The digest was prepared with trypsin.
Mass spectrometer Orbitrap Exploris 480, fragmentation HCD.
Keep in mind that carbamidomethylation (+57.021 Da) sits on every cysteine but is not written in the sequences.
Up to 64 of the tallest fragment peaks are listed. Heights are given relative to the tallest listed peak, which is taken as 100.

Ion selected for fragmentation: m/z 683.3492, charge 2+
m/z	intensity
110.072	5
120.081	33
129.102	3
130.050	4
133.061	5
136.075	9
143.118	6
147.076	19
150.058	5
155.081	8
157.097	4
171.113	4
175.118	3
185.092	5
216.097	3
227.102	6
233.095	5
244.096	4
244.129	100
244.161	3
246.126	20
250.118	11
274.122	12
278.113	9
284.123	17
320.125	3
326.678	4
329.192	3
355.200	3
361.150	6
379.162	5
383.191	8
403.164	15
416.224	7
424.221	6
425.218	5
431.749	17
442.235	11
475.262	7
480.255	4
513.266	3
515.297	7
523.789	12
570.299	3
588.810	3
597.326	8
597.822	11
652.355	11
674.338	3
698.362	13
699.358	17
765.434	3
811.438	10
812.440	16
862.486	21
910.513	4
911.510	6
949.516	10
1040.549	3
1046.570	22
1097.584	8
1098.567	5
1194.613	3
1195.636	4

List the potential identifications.
GDFPSPIHVSGPR, probability 0.99

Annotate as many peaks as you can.
110.072 (imm H); 120.081 (imm F); 175.118 (y1); 244.129 (VSG internal); 320.125 (b3); 326.678 (y6++); 329.192 (y3); 416.224 (y4); 431.749 (y8++); 475.262 (y9++); 515.297 (y5); 523.789 (y10++); 588.810 (y11-NH3++); 597.326 (y11++); 652.355 (y6); 674.338 (precursor-H2O++); 765.434 (y7); 862.486 (y8); 949.516 (y9); 1046.570 (y10)

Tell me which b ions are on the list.
b3.